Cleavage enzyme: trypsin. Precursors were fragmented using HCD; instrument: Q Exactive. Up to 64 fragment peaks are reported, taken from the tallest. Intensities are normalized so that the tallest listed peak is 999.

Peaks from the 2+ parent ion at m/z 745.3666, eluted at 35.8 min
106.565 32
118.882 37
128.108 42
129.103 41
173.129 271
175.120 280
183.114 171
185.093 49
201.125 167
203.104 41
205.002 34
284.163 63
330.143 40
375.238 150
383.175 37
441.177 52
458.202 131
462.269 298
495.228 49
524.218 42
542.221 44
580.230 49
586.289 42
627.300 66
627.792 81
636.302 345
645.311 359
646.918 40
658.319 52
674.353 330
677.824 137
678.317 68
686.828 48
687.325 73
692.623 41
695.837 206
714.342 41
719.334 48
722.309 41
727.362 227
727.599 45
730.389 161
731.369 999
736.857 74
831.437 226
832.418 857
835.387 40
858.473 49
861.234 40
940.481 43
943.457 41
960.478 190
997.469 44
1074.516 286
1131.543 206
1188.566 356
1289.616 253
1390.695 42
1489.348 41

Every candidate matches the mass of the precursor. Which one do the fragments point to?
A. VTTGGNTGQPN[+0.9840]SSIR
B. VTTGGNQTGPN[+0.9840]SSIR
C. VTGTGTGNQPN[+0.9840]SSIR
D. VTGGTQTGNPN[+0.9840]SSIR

B: VTTGGNQTGPN[+0.9840]SSIR. b and y ions matched in the spectrum: 12 for A, 15 for B, 10 for C and 9 for D.

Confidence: 0.98
Fragment annotation: a2 = 173.129; y1 = 175.120; b2-H2O = 183.114; int TT-H2O = 185.093; b2 = 201.125; int TT = 203.104; b3-H2O = 284.163; int TGGN = 330.143; y3 = 375.238; y4 = 462.269; y13-H2O++ = 636.302; y13++ = 645.311; b7 = 658.319; y6 = 674.353; y14-H2O++ = 686.828; y14-NH3++ = 687.325; y14++ = 695.837; y7-NH3 = 714.342; y7 = 731.369; p-NH3++ = 736.857; y8 = 832.418; y9-NH3 = 943.457; y9 = 960.478; y10 = 1074.516; y11 = 1131.543; y12 = 1188.566; y13 = 1289.616